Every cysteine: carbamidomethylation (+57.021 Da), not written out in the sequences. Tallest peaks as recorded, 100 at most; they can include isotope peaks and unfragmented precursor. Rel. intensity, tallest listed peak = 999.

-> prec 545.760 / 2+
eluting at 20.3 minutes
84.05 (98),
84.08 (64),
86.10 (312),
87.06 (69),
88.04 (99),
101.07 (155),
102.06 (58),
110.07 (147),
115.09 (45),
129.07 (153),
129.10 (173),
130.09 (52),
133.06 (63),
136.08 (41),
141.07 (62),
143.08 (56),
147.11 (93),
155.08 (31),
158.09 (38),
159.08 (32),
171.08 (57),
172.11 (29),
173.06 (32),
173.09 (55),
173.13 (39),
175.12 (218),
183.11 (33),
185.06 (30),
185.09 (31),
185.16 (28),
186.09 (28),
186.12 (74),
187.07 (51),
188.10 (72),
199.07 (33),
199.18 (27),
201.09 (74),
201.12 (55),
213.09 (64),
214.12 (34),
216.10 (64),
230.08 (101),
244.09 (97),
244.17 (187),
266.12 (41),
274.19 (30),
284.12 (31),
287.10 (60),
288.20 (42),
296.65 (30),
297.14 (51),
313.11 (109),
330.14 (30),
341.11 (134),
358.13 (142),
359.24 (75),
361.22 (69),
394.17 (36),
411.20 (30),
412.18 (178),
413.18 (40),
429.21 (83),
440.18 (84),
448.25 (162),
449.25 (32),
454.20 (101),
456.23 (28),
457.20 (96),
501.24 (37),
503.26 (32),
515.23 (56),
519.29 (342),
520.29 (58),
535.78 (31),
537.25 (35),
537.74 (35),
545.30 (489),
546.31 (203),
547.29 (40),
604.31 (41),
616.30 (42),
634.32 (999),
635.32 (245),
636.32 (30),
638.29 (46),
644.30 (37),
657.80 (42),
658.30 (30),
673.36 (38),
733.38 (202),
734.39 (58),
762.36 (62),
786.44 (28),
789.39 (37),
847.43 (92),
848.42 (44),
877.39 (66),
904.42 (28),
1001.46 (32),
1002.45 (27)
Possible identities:
1. AGDNVDASSVR [99%]
PTMs: none
Calculated mass: 1089.5051 Da
Matched intensity: 51%
Cleavages seen: 9 of 10
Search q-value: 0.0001
Order not shown by the fragments: A1-G2
Fragment matches: 87.06 immonium N; 88.04 immonium D; 101.07 a2; 129.07 b2; 141.07 int(AS-H2O); 158.09 y1-NH3; 159.08 int(AS); 173.06 int(GD); 175.12 y1; 186.12 int(NV-CO); 187.07 int(DA); 214.12 int(NV); 216.10 a3; 230.08 int(DN); 244.09 b3; 274.19 y2; 287.10 int(GDN); 330.14 a4; 341.11 b4-NH3; 358.13 b4; 361.22 y3; 429.21 a5; 440.18 b5-NH3; 448.25 y4; 449.25 y4 M+1; 457.20 b5; 501.24 y10-H2O++; 519.29 y5; 520.29 y5 M+1; 537.25 precursor-NH3++; 616.30 y6-H2O; 634.32 y6; 635.32 y6 M+1; 636.32 y6 M+2; 733.38 y7; 734.39 y7 M+1; 847.43 y8; 848.42 y8 M+1; 1001.46 y10-H2O; 1002.45 y10-NH3

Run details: Species of origin: Giardia lamblia ATCC 50803. Experimental condition: material: trophozoite cells; medium: TYI-S-33; strain: WB-C6; genotype: parental, metronidazole sensitive. Proteins were proteolysed with trypsin. Setup: Q Exactive Plus, HCD.